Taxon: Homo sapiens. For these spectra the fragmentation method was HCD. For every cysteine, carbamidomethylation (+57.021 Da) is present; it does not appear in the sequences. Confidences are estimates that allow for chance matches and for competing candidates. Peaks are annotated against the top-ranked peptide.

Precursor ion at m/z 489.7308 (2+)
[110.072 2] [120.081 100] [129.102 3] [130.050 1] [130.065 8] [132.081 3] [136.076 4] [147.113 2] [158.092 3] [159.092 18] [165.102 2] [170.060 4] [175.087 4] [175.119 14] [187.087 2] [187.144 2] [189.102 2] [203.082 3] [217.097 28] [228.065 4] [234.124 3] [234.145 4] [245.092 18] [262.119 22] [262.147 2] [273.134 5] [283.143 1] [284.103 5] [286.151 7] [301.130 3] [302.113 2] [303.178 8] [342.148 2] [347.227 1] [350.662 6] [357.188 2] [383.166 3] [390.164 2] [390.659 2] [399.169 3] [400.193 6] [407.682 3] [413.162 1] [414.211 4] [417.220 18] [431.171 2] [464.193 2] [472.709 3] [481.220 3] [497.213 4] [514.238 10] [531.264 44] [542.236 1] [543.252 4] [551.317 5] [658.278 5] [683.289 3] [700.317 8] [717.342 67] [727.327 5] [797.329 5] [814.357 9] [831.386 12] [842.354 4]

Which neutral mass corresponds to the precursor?
977.447 Da, which is the difference m/z − 1.00728 multiplied by 2.

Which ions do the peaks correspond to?
y1 = 175.12, y2 = 303.18, y3 = 417.22, y4 = 531.26, y5 = 717.34, y6 = 831.39, b2 = 262.12, y1-NH3 = 158.09, y2-NH3 = 286.15, y3-NH3 = 400.19, y4-NH3 = 514.24, y5-NH3 = 700.32, y5-NH3 2+ = 350.66, y6-NH3 = 814.36, y6-NH3 2+ = 407.68, b2-NH3 = 245.09, b3-NH3 = 431.17, b5-H2O = 658.28, a2 = 234.12, prec-NH3 2+ = 481.22, int(NW-CO) = 273.13, int(NW) = 301.13, imm(F) = 120.08, imm(W) = 159.09

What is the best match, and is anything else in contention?
FNWNNQR
Confidence: high

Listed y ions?
y1, y2, y3, y4, y5 and y6.

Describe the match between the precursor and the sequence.
From the calculated m/z, 489.7307, an error of +0.3 ppm follows.